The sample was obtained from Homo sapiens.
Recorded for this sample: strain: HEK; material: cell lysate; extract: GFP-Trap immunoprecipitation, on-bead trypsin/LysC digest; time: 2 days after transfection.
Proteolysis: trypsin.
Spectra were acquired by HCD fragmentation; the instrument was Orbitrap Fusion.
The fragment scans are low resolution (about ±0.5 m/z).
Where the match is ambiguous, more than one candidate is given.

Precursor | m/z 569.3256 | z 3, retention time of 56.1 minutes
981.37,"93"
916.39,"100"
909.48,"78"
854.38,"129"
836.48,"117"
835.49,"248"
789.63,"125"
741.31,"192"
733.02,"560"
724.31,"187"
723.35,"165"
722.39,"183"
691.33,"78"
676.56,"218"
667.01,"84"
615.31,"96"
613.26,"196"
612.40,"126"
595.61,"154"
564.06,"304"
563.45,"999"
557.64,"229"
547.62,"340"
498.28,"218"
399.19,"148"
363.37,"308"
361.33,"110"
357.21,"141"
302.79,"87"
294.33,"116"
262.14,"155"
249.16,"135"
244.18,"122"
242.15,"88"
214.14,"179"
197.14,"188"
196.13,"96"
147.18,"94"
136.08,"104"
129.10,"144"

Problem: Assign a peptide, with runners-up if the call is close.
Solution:
1. QLIIRDILQDVHDK: 99%

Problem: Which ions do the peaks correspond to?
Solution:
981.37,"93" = none
916.39,"100" = none
909.48,"78" = none
854.38,"129" = y7
836.48,"117" = b7-NH3+i
835.49,"248" = b7-NH3
789.63,"125" = y13^2
741.31,"192" = y6
733.02,"560" = y12^2
724.31,"187" = y6-NH3
723.35,"165" = none
722.39,"183" = b6-NH3
691.33,"78" = none
676.56,"218" = y11^2
667.01,"84" = none
615.31,"96" = none
613.26,"196" = y5
612.40,"126" = none
595.61,"154" = none
564.06,"304" = none
563.45,"999" = prec-H2O^3
557.64,"229" = none
547.62,"340" = b9^2
498.28,"218" = y4
399.19,"148" = y3
363.37,"308" = none
361.33,"110" = none
357.21,"141" = none
302.79,"87" = none
294.33,"116" = none
262.14,"155" = y2
249.16,"135" = none
244.18,"122" = y2-H2O
242.15,"88" = b2
214.14,"179" = a2
197.14,"188" = none
196.13,"96" = none
147.18,"94" = y1
136.08,"104" = none
129.10,"144" = y1-H2O